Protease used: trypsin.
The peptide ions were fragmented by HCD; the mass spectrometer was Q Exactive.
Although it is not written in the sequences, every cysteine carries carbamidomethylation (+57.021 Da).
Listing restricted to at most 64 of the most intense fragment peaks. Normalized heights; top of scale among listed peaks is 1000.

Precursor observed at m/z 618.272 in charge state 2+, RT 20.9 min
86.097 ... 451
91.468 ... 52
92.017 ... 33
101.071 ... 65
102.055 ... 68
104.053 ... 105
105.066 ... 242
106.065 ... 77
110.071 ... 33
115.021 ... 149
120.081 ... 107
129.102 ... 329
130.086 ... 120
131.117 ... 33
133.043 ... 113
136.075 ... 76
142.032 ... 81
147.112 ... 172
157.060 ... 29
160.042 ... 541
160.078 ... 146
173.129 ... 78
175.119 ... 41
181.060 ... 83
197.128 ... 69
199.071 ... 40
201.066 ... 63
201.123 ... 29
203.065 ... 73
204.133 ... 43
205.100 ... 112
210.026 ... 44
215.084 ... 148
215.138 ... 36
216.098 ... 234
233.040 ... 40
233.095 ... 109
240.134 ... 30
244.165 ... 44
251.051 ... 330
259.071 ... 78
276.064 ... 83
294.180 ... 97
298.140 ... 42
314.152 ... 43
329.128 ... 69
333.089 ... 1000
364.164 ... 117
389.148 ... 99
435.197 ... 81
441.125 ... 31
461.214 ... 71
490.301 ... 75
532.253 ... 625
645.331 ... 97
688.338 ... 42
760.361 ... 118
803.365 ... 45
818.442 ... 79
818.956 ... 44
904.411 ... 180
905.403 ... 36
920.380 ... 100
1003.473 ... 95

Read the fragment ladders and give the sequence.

Charge 2+ and m/z 618.272 put the neutral mass of the precursor at 1234.529 Da.

Beginning at water plus a proton (19.018), read the y ions from the C-terminus:
y1 147.112: +128.094 = K
y2 204.133: +57.021 = G
y3 364.164: +160.031 = C(+57.02)
y4 435.197: +71.033 = A
y5 532.253: +97.056 = P
y6 645.331: +113.078 = L/I
y7 760.361: +115.030 = D
y8 920.380: +160.019 = C(+57.02)
Spacing between the final y ion and MH+: 315.16 = residues left unassigned

From these steps alone: [gap 315.16]CDLPACGK. I and L are not distinguished.

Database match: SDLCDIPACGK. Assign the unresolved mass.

315.16 Da is SDL, whose residues add up to 315.143.
Peptide mass: 1234.532 Da (calculated).

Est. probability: 99%
Peak identities:
86.10: immonium L/I
129.10: y1-H2O
130.09: y1-NH3
133.04: immonium C(cam)
147.11: y1
203.07: b2
204.13: y2
298.14: b3-H2O
329.13: int PAC
364.16: y3
389.15: int DLC
435.20: y4
532.25: y5
645.33: y6
760.36: y7
920.38: y8